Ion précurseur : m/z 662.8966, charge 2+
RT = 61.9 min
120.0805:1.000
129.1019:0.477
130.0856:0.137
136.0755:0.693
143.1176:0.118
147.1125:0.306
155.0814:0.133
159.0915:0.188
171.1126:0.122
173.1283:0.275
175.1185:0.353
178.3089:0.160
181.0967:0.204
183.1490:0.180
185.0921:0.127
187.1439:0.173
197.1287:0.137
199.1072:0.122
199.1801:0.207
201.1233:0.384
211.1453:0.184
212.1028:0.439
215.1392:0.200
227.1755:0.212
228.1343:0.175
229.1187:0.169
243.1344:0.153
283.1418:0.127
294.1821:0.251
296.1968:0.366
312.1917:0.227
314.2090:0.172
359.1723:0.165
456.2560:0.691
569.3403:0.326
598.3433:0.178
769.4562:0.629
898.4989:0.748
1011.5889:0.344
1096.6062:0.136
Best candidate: ISLLESLLPSRP (prob. 99%)
Chemical formula: C60H105N15O18; Precursor mass error: +1.8 ppm; Share of listed intensity explained: 35%; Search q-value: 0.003; Precursor neutral mass: 1323.779 Da; Order not shown by the fragments: I1-S2, S6-L7, P9-P12
Peaks accounted for:
173.1283,a2
201.1233,b2
296.1968,b3-H2O
314.2090,b3
456.2560,y4
569.3403,y5
769.4562,y7
898.4989,y8
1011.5889,y9

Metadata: Digestion was done with trypsin. Measurements were performed with Orbitrap Fusion Lumos as the instrument.